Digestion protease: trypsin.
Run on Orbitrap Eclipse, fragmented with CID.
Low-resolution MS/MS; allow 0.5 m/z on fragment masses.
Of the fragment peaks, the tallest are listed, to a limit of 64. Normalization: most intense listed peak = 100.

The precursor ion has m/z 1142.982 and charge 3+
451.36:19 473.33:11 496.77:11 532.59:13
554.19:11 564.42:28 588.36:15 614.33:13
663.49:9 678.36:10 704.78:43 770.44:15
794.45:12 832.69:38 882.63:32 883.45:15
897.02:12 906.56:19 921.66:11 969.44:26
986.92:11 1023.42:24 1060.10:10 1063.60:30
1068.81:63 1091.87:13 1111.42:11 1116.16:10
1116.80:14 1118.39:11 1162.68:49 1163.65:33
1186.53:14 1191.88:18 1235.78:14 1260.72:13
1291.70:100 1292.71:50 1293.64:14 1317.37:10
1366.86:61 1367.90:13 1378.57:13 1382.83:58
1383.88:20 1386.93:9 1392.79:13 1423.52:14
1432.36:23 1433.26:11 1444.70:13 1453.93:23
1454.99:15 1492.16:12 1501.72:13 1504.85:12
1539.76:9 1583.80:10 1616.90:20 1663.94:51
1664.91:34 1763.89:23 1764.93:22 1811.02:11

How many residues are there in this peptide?
Peptide length = 27 residues.

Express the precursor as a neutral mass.
Take the m/z, subtract 1.00728, multiply what remains by 3, and you get 3425.924 Da.

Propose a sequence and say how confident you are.
1) (+304.21)-IVAFADAAVEPIDFPIAPVYAASMVLK(+304.21)	confident

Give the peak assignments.
451.36 (y1), 564.42 (y2), 663.49 (y3), 794.45 (y4), 1382.83 (y10), 1453.93 (y11), 1663.94 (y13), 832.69 (y13 2+), 1811.02 (y14), 1068.81 (y17 2+), 588.36 (b3), 921.66 (b6), 1063.60 (b8), 1162.68 (b9), 1291.70 (b10), 1501.72 (b12), 1616.90 (b13), 1763.89 (b14), 882.63 (b14 2+), 1023.42 (b17 2+), 1317.37 (b23 2+), 1432.36 (b25 2+), 897.02 (y14-H2O 2+), 1163.65 (b9 isotope), 1292.71 (b10 isotope), 1383.88 (y10 isotope), 1454.99 (y11 isotope), 1664.91 (y13 isotope), 1764.93 (b14 isotope)

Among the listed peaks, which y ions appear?
y1, y2, y3, y4, y10, y11, y13, y14 and y17.

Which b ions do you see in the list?
b3, b6, b8, b9, b10, b12, b13, b14, b17, b23 and b25.